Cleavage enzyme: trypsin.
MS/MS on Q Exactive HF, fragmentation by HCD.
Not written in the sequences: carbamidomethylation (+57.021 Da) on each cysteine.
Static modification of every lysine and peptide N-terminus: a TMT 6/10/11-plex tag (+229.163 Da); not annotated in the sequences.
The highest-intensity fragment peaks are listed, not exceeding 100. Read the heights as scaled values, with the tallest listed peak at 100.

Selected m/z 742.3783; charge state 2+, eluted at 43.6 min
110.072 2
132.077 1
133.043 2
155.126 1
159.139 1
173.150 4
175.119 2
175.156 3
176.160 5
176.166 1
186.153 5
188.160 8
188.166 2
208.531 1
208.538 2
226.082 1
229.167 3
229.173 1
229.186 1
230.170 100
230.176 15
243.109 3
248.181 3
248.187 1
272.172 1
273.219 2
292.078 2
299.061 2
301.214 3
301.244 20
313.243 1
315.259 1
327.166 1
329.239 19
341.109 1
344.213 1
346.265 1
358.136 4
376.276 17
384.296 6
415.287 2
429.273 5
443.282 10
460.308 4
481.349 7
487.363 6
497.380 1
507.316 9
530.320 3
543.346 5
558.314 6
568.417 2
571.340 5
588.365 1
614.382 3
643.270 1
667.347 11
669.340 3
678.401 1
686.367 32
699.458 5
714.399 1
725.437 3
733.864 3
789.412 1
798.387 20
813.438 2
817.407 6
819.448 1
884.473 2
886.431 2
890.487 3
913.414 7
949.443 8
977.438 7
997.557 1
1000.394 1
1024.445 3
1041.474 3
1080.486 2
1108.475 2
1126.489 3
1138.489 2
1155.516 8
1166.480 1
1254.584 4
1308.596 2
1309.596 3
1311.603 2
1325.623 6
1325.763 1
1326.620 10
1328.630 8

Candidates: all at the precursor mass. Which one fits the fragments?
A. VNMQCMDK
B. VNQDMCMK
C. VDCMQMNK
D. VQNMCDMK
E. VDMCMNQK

Selected: B, VNQDMCMK. Matched b and y ion counts: 6 for A, 14 for B, 4 for C, 8 for D and 4 for E.

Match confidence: 99%
Peak assignments: cleaved tag (230.170); b4 (686.367); a1 (301.244); y4 (798.387); b1 (329.239); y1 (376.276); y3 (667.347); b2 (443.282); y2 (507.316); y7 (1155.516); a6 (949.443); y5 (913.414); b6 (977.438); b5 (817.407); b3 (571.340); a3 (543.346); internal NQD (358.136); b4-NH3 (669.340); precursor-NH3++ (733.864); y6 (1041.474); y6-NH3 (1024.445); a2 (415.287); y7-NH3 (1138.489); b7 (1108.475); a7 (1080.486); imm. C(cam) (133.043); a5 (789.412)